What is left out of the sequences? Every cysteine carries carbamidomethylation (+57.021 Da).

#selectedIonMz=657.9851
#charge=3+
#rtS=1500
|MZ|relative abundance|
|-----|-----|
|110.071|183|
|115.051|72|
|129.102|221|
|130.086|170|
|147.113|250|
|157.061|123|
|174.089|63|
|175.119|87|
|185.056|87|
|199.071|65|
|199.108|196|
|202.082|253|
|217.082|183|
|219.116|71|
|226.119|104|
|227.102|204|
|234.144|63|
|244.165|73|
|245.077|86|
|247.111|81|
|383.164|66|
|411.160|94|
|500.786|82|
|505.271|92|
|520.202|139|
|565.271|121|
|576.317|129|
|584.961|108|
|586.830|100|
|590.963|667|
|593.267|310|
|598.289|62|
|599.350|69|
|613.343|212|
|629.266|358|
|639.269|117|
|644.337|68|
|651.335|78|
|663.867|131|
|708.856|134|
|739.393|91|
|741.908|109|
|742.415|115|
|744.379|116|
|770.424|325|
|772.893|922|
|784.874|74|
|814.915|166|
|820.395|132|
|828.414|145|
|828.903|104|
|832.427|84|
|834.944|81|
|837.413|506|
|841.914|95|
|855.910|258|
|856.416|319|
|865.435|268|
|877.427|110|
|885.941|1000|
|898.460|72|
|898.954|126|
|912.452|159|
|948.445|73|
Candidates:
1) SNPEGAEDRALGAQASVGSR	high, 99%
Monoisotopic mass: 1970.9406 Da
Mass error: -3.6 ppm
Matched intensity: 47%
Bond coverage: 12 of 19
Protein match: BRISC and BRCA1-A complex member 1 (Babam1, Q3UI43)
Location: 33-52
Protein's organism: Mus musculus
Neutral mass: 1970.933 Da
Order taken from the database: S1-N2, R9-L11, G12-Q14, S16-G18
Explained peaks: 174.09 [a2] | 175.12 [y1] | 185.06 [b2-NH3] | 202.08 [b2] | 505.27 [y5] | 576.32 [y6] | 586.83 [y12++] | 590.96 [y18+++] | 644.34 [y13++] | 708.86 [y14++] | 744.38 [y15++] | 772.89 [y16++] | 828.41 [y17-H2O++] | 828.90 [y17-NH3++] | 832.43 [y9] | 837.41 [y17++] | 855.91 [b18++] | 856.42 [b18++ isotope] | 877.43 [y18-NH3++] | 885.94 [y18++]

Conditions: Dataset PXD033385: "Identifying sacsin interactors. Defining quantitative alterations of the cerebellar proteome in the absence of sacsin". Species listed for the study: Homo sapiens and Mus musculus. The study asks what sacsin, the protein lost in the neurodegenerative ataxia ARSACS, does in neurons. Endogenous sacsin was immunoprecipitated from SH-SY5Y cells differentiated into neurons, with SACS knockout cells as the negative control, to find its interactors. Label-free proteomics compared cerebella of 5-month-old Sacs knockout and wild-type mice (3 each, each injected twice). The sample: strain: C57BL/6; material: cerebellum; genotype: wild type; extract: whole tissue lysate (8 M urea); method: Orbitrap Exploris 480. Peptides were produced with trypsin as the protease. The technique used to fragment the peptides was HCD.